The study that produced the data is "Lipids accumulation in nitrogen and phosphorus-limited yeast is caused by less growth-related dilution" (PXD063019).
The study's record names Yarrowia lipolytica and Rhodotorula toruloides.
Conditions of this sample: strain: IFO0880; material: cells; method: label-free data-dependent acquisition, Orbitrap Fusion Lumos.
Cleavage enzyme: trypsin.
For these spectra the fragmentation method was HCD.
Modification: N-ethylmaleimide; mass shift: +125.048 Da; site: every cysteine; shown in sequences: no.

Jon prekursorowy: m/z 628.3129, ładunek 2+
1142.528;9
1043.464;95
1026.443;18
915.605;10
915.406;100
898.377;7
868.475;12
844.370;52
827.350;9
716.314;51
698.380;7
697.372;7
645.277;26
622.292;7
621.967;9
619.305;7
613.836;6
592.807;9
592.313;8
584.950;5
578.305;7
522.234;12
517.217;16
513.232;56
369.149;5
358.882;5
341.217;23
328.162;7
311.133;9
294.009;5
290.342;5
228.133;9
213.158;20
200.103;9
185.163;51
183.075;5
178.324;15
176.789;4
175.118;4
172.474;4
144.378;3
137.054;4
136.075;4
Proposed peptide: IVQAQAQNCR (0.99)
Theoretical neutral mass: 1254.6139 Da
Explained intensity: 71%
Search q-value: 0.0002
Order not shown by the fragments: N8-C9
Ions assigned: 915.406 y7 | 1043.464 y8 | 844.370 y6 | 185.163 a2 | 716.314 y5 | 645.277 y4 | 341.217 b3 | 213.158 b2 | 1026.443 y8-17 | 517.217 y3 | 522.234 y8(2+) | 228.133 int(VQ) | 200.103 int(QA) | 1142.528 y9 | 827.350 y6-17 | 619.305 prec-18(2+) | 898.377 y7-17 | 328.162 int(QAQ) | 175.118 y1